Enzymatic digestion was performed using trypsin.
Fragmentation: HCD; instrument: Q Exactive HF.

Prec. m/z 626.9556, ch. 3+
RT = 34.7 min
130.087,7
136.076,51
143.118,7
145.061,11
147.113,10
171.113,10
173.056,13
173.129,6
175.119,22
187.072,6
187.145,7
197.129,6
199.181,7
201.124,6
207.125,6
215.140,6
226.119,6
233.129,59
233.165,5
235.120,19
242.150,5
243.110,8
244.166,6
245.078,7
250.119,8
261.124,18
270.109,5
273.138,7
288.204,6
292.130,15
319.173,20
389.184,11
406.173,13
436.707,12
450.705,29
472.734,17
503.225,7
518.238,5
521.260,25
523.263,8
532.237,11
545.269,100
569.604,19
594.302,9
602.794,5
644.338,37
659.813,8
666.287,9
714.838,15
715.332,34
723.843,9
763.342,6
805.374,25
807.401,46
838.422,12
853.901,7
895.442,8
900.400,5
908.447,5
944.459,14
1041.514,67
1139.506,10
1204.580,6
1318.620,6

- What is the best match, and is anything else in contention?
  {"GDPYQNYPHYVPEGSR": "near certain, 99%"}

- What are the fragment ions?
  imm(Y) 136.076 | a2 145.061 | b2 173.056 | y1 175.119 | int. EG 187.072 | int. VP 197.129 | int. PH-CO 207.125 | int. PY-CO 233.129 | int. PH 235.120 | int. QN 243.110 | int. PY 261.124 | b3 270.109 | y5++ 273.138 | int. YQ 292.130 | y3 319.173 | int. PYQ 389.184 | int. YQN 406.173 | y8++ 472.734 | int. PYQN 503.225 | y9++ 521.260 | y5 545.269 | y14+++ 569.604 | int. PHYVP 594.302 | y10++ 602.794 | y6 644.338 | y11++ 659.813 | int. PYQNY 666.287 | y12-H2O++ 714.838 | y12-NH3++ 715.332 | y12++ 723.843 | int. PYQNYP 763.342 | y13++ 805.374 | y7 807.401 | y14++ 853.901 | y8 944.459 | y9 1041.514 | y10 1204.580 | y11 1318.620